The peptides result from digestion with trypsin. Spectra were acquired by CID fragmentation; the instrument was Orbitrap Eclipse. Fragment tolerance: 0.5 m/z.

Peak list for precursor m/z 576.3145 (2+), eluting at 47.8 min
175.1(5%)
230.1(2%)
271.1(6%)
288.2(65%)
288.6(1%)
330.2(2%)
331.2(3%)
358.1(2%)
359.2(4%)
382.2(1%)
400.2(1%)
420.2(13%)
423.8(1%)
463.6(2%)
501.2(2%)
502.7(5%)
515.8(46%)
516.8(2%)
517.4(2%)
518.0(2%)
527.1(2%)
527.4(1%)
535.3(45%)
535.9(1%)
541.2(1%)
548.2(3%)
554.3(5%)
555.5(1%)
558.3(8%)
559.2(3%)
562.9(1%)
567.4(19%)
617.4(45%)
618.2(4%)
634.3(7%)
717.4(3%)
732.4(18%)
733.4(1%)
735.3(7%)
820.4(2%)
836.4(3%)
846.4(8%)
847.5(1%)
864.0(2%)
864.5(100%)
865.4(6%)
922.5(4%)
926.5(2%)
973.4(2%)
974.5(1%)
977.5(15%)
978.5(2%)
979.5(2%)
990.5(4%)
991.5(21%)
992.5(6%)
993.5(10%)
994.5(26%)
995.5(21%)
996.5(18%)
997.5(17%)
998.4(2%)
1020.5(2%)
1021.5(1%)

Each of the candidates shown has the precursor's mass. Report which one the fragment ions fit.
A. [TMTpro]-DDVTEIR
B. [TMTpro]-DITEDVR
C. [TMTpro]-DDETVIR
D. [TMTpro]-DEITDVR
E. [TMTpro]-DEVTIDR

A
In terms of matched b and y ions, the counts are 11 for A, 6 for B, 8 for C, 4 for D and 4 for E.

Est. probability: 99%
Ions assigned:
- 175.1: y1+
- 271.1: y2-NH3+
- 288.2: y2+
- 420.2: b1+
- 501.2: y4-NH3+
- 535.3: b2+
- 567.4: parent-H2O++
- 617.4: y5+
- 618.2: y5+ isotope
- 634.3: b3+
- 717.4: b4-H2O+
- 732.4: y6+
- 733.4: y6+ isotope
- 735.3: b4+
- 836.4: a5+
- 846.4: b5-H2O+
- 847.5: b5-H2O+ isotope
- 864.5: b5+
- 865.4: b5+ isotope
- 977.5: b6+
- 978.5: b6+ isotope